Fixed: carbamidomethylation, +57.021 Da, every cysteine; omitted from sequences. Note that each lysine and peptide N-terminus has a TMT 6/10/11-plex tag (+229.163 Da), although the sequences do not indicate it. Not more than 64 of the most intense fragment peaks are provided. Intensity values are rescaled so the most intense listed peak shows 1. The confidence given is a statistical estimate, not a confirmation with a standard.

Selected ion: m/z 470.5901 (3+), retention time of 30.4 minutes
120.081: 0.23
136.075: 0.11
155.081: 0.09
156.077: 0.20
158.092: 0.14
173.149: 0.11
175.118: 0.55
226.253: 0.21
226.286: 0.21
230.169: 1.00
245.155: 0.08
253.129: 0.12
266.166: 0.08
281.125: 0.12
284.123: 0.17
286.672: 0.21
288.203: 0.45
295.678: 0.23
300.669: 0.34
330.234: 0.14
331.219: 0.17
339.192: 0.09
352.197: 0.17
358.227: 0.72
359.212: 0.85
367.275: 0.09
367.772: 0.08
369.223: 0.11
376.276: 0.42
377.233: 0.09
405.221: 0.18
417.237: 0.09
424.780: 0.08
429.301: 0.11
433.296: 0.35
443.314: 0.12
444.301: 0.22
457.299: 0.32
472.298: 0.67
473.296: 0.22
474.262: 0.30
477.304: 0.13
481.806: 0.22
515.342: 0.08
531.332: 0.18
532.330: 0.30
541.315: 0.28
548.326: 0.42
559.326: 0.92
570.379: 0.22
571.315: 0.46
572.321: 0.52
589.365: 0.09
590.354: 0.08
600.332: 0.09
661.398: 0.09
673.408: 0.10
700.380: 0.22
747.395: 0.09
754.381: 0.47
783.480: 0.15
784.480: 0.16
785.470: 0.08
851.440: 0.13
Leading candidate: EISPGS[-18.0106]GPGEIR
Conf.: probable, 85%
Alternatives: none of these [unlikely, 15%]
Modified residues: dehydration on S6 | Molecular formula: C58[13C]4H101N16[15N]O20 | Intensity explained: 46% | Bonds covered: 9 of 11 | Source protein: Band 4.1-like protein 2 (EPB41L2, O43491) | Protein positions: 713-724 | Protein's organism: Homo sapiens | Order not fixed by the main ion series: G5-G7
Annotation: 175.118 = y1 | 288.203 = y2 | 417.237 = y3 | 474.262 = y4 | 571.315 = y5 | 754.381 = y8 | 851.440 = y9 | 359.212 = b1 | 472.298 = b2 | 559.326 = b3 | 158.092 = y1-NH3 | 541.315 = b3-H2O | 331.219 = a1 | 444.301 = a2 | 531.332 = a3 | 281.125 = PGS[-18.0106]G internal | 284.123 = PGE internal | 230.169 = intact tag

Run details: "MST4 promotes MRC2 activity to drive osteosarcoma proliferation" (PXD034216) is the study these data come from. Sample: Homo sapiens. The study examines how the kinase MST4 drives osteosarcoma cell proliferation. SaOS-2 osteosarcoma cells overexpressing MST4 were compared with empty-vector control cells (three dish replicates each) by TMT-labelled quantitative proteomics, with follow-up PRM validation and siRNA knockdown of candidate proteins. Experimental condition: strain: SaOS-2; material: osteosarcoma cells; tmt mix: MST4 overexpression and empty vector control, three replicates each. The protease here was trypsin. Instrument: Orbitrap Fusion; fragmentation: HCD.